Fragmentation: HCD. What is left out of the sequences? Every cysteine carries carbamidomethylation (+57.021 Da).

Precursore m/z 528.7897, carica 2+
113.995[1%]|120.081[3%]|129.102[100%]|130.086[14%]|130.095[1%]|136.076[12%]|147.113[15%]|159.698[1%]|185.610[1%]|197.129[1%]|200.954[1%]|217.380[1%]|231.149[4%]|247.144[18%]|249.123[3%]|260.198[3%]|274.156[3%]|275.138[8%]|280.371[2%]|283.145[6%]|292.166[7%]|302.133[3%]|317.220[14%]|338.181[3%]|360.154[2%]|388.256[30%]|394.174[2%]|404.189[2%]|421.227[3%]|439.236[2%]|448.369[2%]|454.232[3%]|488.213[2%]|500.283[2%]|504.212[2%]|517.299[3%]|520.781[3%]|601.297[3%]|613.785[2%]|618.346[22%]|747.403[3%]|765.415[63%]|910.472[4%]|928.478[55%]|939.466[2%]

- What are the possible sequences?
  #1 KYFTEAGLK (confidence 99%)

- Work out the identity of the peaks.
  {"y1 +K": 147.11, "y2 +L": 260.20, "y3 +G": 317.22, "y4 +A": 388.26, "y5 +E": 517.30, "y6 +T": 618.35, "y7 +F": 765.42, "y8 +Y": 928.48, "b2 +KY": 292.17, "b3 +F": 439.24, "b8": 910.47, "y1-H2O": 129.10, "y1-NH3": 130.09, "y7-H2O": 747.40, "b2-H2O": 274.16, "b2-NH3": 275.14, "b3-H2O": 421.23, "FT internal": 249.12, "TEA internal": 302.13, "imm. F": 120.08, "imm. Y": 136.08}

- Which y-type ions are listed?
  y1, y2, y3, y4, y5, y6, y7 and y8.

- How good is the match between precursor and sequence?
  Theoretical m/z 528.7898; mass error -0.3 ppm.

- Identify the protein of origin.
  eIF5-mimic protein 2 (BZW1, Q7L1Q6), residues 231 to 239.

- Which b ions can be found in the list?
  b2, b3 and b8.